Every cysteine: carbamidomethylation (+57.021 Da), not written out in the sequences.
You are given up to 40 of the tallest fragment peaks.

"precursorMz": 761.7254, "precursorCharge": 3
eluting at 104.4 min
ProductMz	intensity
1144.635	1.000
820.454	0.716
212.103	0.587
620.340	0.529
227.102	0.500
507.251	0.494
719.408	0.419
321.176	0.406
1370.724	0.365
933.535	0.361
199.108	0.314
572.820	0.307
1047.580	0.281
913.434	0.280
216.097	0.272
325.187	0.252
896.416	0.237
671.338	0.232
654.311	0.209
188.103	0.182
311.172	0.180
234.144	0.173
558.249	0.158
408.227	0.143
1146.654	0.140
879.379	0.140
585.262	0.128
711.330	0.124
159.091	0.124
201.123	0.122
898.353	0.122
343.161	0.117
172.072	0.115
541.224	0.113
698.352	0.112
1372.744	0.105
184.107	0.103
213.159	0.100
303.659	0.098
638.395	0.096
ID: NTLDNIGNAPEPNLTVLWSSK
Probability correct: 99%
Modifications: none | Formula: C100H159N27O34 | Calculated mass: 2282.1543 Da | Share of listed intensity explained: 90% | Cleavages seen: 13 of 20 | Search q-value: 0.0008 | Protein: Formate acetyltransferase (pfl, Q59934) | Protein positions: 353-373 | Neutral mass: 2282.154 Da
Peak annotations: immonium W (159.091); internal GN (172.072); internal PN-CO (184.107); a2 (188.103); internal PE-CO (199.108); internal TV (201.123); internal PN (212.103); internal VL (213.159); b2 (216.097); internal PE (227.102); y2 (234.144); b3-H2O (311.172); y3 (321.176); internal PNL (325.187); internal LDN (343.161); y4 (507.251); b5-NH3 (541.224); b5 (558.249); y10^2+ (572.820); y5 (620.340); b6-NH3 (654.311); b6 (671.338); b7-NH3 (711.330); y6 (719.408); y7 (820.454); b9-NH3 (896.416); b9 (913.434); y8 (933.535); y9 (1047.580); y10 (1144.635); y12 (1370.724)

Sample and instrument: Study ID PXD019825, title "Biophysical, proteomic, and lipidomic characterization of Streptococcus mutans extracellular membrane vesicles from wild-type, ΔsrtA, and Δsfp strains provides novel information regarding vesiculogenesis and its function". Sample organism: Streptococcus mutans serotype C. The sample: material: cytoplasmic membrane; medium: Terleckyj defined medium; genotype: wild type. The protease used was trypsin. Data acquired on Q Exactive HF.